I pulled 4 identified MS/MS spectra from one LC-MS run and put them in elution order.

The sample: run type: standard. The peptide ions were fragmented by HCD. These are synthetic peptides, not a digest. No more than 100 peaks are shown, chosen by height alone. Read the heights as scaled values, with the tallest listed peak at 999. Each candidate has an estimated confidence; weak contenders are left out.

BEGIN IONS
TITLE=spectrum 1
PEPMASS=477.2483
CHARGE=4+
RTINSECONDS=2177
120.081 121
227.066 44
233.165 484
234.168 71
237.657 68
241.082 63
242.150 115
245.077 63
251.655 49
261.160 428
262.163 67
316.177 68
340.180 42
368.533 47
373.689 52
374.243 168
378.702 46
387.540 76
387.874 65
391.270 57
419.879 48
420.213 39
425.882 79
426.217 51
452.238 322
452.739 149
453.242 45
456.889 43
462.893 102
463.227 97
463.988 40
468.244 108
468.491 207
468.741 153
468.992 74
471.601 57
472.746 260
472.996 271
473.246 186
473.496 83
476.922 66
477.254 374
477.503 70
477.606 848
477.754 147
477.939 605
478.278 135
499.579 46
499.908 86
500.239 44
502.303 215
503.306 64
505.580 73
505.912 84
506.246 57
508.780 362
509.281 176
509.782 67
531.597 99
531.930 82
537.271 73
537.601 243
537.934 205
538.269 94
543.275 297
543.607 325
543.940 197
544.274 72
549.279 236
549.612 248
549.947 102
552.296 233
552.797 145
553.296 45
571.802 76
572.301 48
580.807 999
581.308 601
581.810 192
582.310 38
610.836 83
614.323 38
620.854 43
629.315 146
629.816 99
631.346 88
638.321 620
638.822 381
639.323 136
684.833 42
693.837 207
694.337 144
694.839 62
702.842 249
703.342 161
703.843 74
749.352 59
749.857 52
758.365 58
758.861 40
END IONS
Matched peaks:
* 378.702 = y6^2
* 452.238 = y7^2 +F
* 508.780 = y8^2 +L
* 552.296 = y9^2 +S
* 368.533 = y9^3
* 580.807 = y10^2 +G
* 387.540 = y10^3
* 638.321 = y11^2 +D
* 425.882 = y11^3
* 702.842 = y12^2 +E
* 549.279 = y14^3 +LQ
* 261.160 = b2 +FI
* 374.243 = b3 +L
* 502.303 = b4 +Q
* 631.346 = b5 +E
* 571.802 = y10-H2O^2
* 629.315 = y11-H2O^2
* 693.837 = y12-H2O^2
* 614.323 = b5-NH3
* 233.165 = a2
* 472.746 = prec-H2O^4
* 472.996 = prec-NH3^4
* 227.066 = int. ED-H2O
* 242.150 = int. LQ
* 245.077 = int. ED
* 120.081 = imm(F)
* 234.168 = a2 iso1
* 262.163 = b2 iso1
* 387.874 = y10^3 iso1
* 426.217 = y11^3 iso1
* 452.739 = y7^2 iso1
* 453.242 = y7^2 iso2
* 473.246 = prec-NH3^4 iso1
* 473.496 = prec-NH3^4 iso2
* 503.306 = b4 iso1
* 509.281 = y8^2 iso1
* 509.782 = y8^2 iso2
* 549.612 = y14^3 iso1
* 549.947 = y14^3 iso2
* 552.797 = y9^2 iso1
* 553.296 = y9^2 iso2
* 572.301 = y10-H2O^2 iso1
* 581.308 = y10^2 iso1
* 581.810 = y10^2 iso2
* 582.310 = y10^2 iso3
* 629.816 = y11-H2O^2 iso1
* 638.822 = y11^2 iso1
* 639.323 = y11^2 iso2
* 694.337 = y12-H2O^2 iso1
* 694.839 = y12-H2O^2 iso2
* 703.342 = y12^2 iso1
* 703.843 = y12^2 iso2
Likeliest peptide: FILQEDGSLFHEQSKK - very strong
Molecular formula: C86H132N22O27; Measured neutral mass: 1904.964 Da; Order not fixed by the main ion series: F1-I2, H11-K16

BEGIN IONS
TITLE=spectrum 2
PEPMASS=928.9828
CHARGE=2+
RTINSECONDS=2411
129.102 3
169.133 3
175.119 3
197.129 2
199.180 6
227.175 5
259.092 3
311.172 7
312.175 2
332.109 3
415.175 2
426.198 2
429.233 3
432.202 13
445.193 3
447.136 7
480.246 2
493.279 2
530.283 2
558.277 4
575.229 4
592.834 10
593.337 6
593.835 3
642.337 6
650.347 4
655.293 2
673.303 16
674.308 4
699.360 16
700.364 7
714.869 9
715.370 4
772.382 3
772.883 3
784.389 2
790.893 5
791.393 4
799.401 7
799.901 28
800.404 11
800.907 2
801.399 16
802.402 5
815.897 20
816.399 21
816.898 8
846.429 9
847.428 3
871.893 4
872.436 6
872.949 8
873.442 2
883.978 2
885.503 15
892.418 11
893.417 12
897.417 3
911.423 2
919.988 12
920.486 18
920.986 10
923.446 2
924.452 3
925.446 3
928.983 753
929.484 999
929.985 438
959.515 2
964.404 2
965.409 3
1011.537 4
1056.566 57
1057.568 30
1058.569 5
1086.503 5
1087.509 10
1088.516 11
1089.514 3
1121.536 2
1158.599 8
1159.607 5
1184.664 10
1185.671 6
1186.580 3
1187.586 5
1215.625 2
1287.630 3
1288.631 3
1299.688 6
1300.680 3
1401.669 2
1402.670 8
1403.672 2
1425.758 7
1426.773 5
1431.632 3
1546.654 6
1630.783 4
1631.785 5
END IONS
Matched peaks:
* 175.119 = y1 +R
* 432.202 = y3 +PC[+57.0215]
* 642.337 = y5 +PL
* 699.360 = y6 +G
* 846.429 = y7 +F
* 959.515 = y8 +L
* 1056.566 = y9 +P
* 1184.664 = y10 +K
* 592.834 = y10^2
* 1299.688 = y11 +D
* 650.347 = y11^2
* 714.869 = y12^2 +E
* 772.382 = y13^2 +D
* 1630.783 = y14 +S
* 815.897 = y14^2
* 872.436 = y15^2 +L
* 227.175 = b2 +IL
* 429.233 = b4 +SD
* 558.277 = b5 +E
* 673.303 = b6 +D
* 801.399 = b7 +K
* 1011.537 = b9 +PL
* 1158.599 = b10 +F
* 1215.625 = b11 +G
* 1425.758 = b13 +PL
* 415.175 = y3-NH3
* 655.293 = b6-H2O
* 199.180 = a2
* 530.283 = a5
* 928.983 = prec^2
* 332.109 = int. SDE
* 445.193 = int. LSDE
* 447.136 = int. SDED
* 593.337 = y10^2 iso1
* 593.835 = y10^2 iso2
* 674.308 = b6 iso1
* 700.364 = y6 iso1
* 715.370 = y12^2 iso1
* 772.883 = y13^2 iso1
* 802.402 = b7 iso1
* 816.399 = y14^2 iso1
* 816.898 = y14^2 iso2
* 847.428 = y7 iso1
* 929.484 = prec^2 iso1
* 929.985 = prec^2 iso2
* 1057.568 = y9 iso1
* 1058.569 = y9 iso2
* 1159.607 = b10 iso1
* 1185.671 = y10 iso1
* 1300.680 = y11 iso1
* 1426.773 = b13 iso1
* 1631.785 = y14 iso1
Likeliest peptide: ILSDEDKPLFGPLPC[+57.0215]R - very strong
Molecular formula: C83H133N21O25S; Measured neutral mass: 1855.951 Da; Order not fixed by the main ion series: P12-L13, P14-C15

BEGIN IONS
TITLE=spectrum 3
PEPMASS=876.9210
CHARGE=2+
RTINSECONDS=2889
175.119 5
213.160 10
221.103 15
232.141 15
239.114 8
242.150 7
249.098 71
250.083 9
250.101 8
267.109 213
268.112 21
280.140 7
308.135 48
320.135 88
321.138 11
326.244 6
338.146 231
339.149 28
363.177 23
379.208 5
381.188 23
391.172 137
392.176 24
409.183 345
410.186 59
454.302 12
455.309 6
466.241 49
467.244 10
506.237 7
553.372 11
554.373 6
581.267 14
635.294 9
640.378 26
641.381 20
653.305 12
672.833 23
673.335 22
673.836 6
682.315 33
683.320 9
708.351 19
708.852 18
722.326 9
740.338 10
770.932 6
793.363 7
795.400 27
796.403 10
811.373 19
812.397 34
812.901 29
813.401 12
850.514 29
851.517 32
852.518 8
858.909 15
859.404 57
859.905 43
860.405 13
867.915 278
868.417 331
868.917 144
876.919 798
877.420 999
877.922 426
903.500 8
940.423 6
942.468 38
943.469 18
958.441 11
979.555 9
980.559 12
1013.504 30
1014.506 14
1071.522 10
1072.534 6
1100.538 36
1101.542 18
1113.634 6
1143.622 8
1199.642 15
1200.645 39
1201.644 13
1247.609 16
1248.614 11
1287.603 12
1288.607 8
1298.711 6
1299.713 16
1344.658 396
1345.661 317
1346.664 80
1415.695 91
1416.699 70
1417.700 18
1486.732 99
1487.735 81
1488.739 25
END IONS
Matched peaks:
* 175.119 = y1 +R
* 232.141 = y2 +G
* 379.208 = y3 +F
* 466.241 = y4 +S
* 581.267 = y5 +D
* 682.315 = y6 +T
* 795.400 = y7 +L
* 942.468 = y8 +F
* 1013.504 = y9 +A
* 1100.538 = y10 +S
* 1247.609 = y11 +F
* 1344.658 = y12 +P
* 672.833 = y12^2
* 1415.695 = y13 +A
* 708.351 = y13^2
* 1486.732 = y14 +A
* 812.397 = y15^2 +H
* 267.109 = b2 +EH
* 338.146 = b3 +A
* 409.183 = b4 +A
* 506.237 = b5 +P
* 653.305 = b6 +F
* 740.338 = b7 +S
* 811.373 = b8 +A
* 958.441 = b9 +F
* 1071.522 = b10 +L
* 1287.603 = b12 +TD
* 249.098 = b2-H2O
* 320.135 = b3-H2O
* 391.172 = b4-H2O
* 635.294 = b6-H2O
* 722.326 = b7-H2O
* 793.363 = b8-H2O
* 940.423 = b9-H2O
* 239.114 = a2
* 381.188 = a4
* 867.915 = prec-H2O^2
* 876.919 = prec^2
* 280.140 = int. HAA
* 250.101 = b2-H2O iso1
* 268.112 = b2 iso1
* 321.138 = b3-H2O iso1
* 339.149 = b3 iso1
* 392.176 = b4-H2O iso1
* 410.186 = b4 iso1
* 467.244 = y4 iso1
* 673.335 = y12^2 iso1
* 673.836 = y12^2 iso2
* 683.320 = y6 iso1
* 708.852 = y13^2 iso1
* 796.403 = y7 iso1
* 812.901 = y15^2 iso1
* 813.401 = y15^2 iso2
* 868.417 = prec-H2O^2 iso1
* 868.917 = prec-H2O^2 iso2
* 877.420 = prec^2 iso1
* 877.922 = prec^2 iso2
* 943.469 = y8 iso1
* 1014.506 = y9 iso1
* 1072.534 = b10 iso1
* 1101.542 = y10 iso1
* 1248.614 = y11 iso1
* 1288.607 = b12 iso1
* 1345.661 = y12 iso1
* 1346.664 = y12 iso2
* 1416.699 = y13 iso1
* 1417.700 = y13 iso2
* 1487.735 = y14 iso1
* 1488.739 = y14 iso2
Likeliest peptide: EHAAPFSAFLTDSFGR - very strong
Molecular formula: C80H113N21O24; Measured neutral mass: 1751.827 Da; Order not fixed by the main ion series: none

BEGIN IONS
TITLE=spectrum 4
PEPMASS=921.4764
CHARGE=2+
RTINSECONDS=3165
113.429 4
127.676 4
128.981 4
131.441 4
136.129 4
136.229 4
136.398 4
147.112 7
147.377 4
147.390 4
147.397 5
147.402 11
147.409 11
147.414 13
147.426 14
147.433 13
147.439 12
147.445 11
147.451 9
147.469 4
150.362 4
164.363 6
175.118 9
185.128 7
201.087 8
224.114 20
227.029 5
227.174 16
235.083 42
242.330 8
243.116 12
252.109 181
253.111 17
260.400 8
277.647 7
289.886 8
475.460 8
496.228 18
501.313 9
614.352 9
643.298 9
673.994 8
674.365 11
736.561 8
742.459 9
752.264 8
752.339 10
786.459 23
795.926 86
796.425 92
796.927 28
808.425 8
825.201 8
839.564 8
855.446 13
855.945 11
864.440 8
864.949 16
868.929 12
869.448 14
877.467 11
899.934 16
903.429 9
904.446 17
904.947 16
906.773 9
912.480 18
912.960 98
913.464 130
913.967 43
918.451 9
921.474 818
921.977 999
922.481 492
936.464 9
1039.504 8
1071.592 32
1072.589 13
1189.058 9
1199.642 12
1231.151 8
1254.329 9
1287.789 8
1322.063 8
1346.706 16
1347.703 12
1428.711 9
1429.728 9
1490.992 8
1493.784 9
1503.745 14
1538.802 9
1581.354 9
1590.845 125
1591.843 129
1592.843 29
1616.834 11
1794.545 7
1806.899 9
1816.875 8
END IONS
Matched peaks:
* 175.118 = y1 +R
* 501.313 = y5
* 786.459 = y7 +WV
* 1071.592 = y10 +GLD
* 1199.642 = y11 +Q
* 1346.706 = y12 +F
* 1493.784 = y13 +F
* 1590.845 = y14 +P
* 795.926 = y14^2
* 252.109 = b2 +NH
* 496.228 = b4 +PF
* 643.298 = b5 +F
* 855.446 = y15-H2O^2
* 235.083 = b2-NH3
* 224.114 = a2
* 912.480 = prec-H2O^2
* 912.960 = prec-NH3^2
* 921.474 = prec^2
* 185.128 = int. AL
* 253.111 = b2 iso1
* 796.425 = y14^2 iso1
* 796.927 = y14^2 iso2
* 855.945 = y15-H2O^2 iso1
* 913.464 = prec-NH3^2 iso1
* 913.967 = prec-NH3^2 iso2
* 921.977 = prec^2 iso1
* 922.481 = prec^2 iso2
* 1072.589 = y10 iso1
* 1347.703 = y12 iso1
* 1591.843 = y14 iso1
* 1592.843 = y14 iso2
Likeliest peptide: NHPFFQGLDWVALAAR - very strong
Molecular formula: C87H124N24O21; Measured neutral mass: 1840.938 Da; Order not fixed by the main ion series: N1-H2, G7-D9, W10-V11, A12-A15